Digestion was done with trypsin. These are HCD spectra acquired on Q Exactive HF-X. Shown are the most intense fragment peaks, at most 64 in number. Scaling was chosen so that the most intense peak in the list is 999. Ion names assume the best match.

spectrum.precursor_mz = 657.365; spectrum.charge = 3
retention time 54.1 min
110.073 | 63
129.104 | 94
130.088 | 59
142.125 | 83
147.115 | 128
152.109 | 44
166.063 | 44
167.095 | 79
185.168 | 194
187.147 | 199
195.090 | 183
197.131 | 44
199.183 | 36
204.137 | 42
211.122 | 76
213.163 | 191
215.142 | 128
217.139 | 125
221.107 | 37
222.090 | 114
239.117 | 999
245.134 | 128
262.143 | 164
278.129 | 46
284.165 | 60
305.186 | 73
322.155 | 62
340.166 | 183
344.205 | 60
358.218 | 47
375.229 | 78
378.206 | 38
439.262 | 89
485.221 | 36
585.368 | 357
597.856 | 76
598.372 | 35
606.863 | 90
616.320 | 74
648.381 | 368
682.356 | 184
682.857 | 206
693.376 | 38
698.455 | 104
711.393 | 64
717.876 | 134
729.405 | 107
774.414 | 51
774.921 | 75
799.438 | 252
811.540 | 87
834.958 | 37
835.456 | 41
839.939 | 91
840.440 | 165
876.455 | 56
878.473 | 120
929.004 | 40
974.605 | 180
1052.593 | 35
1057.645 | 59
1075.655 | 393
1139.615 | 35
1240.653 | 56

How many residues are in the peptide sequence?
18 amino acid residues.

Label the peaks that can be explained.
y1-H2O (129.104), y1-NH3 (130.088), y1 (147.115), a2 (187.147), b2-H2O (197.131), y2 (204.137), b2 (215.142), b3-H2O (284.165), y3 (305.186), y14++ (799.438), y15++ (834.958), y15++ iso1 (835.456), y16++ (878.473), y17++ (929.004), y10 (1139.615), y11 (1240.653)

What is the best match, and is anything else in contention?
LTSAPFLTSYKDVLETGK 0.99
Likely also present: THTYLLPLLDK [z=2] - b2 (239.117), y2 (262.143), b3 (340.166), y3 (375.229), y5 (585.368), b5 (616.320), y6 (698.455), b6 (729.405), y7 (811.540), y8 (974.605), y9 (1075.655)